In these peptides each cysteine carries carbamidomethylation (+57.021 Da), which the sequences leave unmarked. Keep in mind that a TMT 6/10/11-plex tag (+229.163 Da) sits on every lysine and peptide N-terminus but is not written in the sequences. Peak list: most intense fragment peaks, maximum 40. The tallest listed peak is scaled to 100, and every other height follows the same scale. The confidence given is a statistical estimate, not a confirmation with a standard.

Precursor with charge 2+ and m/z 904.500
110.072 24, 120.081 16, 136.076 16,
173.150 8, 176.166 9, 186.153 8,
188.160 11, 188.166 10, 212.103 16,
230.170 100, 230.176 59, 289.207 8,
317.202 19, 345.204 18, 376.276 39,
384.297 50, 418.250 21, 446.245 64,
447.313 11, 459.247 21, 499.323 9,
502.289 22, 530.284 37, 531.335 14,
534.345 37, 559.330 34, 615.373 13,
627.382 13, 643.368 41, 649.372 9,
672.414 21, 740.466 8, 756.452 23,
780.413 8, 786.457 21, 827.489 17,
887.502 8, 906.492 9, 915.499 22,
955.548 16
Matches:
1) SELLNELMDSAK - near certain
PTMs: only the fixed ones; Elemental formula: C72[13C]8H136N16[15N]2O26S; Calculated mass: 1806.9803 Da; Matched intensity: 48%; Bonds covered: 11 of 11; Neutral mass: 1806.985 Da
Fragment annotation:
intact tag 230.170
a1+ 289.207
b1+ 317.202
y1+ 376.276
a2+ 418.250
b2+ 446.245
y2+ 447.313
a3+ 531.335
y3+ 534.345
b3+ 559.330
y4+ 649.372
b4+ 672.414
y5+ 780.413
b5+ 786.457
a6+ 887.502
b6+ 915.499

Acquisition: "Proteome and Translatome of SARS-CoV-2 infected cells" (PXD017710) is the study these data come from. Species of origin: Homo sapiens. Experimental condition: run type: fraction series; material: cells; fraction: 5. Digestion of the proteins employed trypsin. The measurements used Q Exactive HF as the mass spectrometer and HCD for fragmentation.